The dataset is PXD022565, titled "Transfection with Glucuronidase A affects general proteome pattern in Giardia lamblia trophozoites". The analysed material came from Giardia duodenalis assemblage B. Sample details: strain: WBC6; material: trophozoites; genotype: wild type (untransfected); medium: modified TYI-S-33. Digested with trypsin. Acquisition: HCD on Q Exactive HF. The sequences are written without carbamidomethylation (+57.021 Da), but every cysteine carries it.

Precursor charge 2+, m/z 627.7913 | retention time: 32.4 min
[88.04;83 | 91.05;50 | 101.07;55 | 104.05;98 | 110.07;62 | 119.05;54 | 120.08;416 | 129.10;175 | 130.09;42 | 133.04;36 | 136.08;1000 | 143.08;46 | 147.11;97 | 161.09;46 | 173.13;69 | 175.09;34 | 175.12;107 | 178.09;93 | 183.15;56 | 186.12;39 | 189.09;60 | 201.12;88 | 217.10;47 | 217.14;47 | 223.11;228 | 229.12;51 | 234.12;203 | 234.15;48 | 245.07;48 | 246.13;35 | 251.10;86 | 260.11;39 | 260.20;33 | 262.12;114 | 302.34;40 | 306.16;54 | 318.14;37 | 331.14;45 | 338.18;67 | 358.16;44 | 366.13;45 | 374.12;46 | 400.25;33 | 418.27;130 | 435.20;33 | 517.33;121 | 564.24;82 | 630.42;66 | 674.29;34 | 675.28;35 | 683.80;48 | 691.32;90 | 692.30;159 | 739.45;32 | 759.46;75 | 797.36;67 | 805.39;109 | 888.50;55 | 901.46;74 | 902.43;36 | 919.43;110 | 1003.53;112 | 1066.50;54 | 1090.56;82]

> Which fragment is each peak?
175.12 [y_1]; 306.16 [y_2]; 435.20 [y_3]; 564.24 [y_4]; 692.30 [y_5]; 805.39 [y_6]; 919.43 [y_7]; 1066.50 [y_8]; 189.09 [b_2]; 674.29 [y_5-H2O]; 675.28 [y_5-NH3]; 318.14 [b_3-H2O]; 161.09 [a_2]; 101.07 [imm. Q]; 104.05 [imm. M]; 120.08 [imm. F]

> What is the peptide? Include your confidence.
STFNLQEEMR
Match probability: 99%
Another precursor seems to contribute: YSDEEIVGTLK, 2+, precursor 627.32. Ions: 147.11 [y_1]; 251.10 [b_2]; 260.20 [y_2]; 366.13 [b_3]; 418.27 [y_4]; 517.33 [y_5]; 630.42 [y_6]; 759.46 [y_7]; 888.50 [y_8]; 1003.53 [y_9]; 1090.56 [y_10]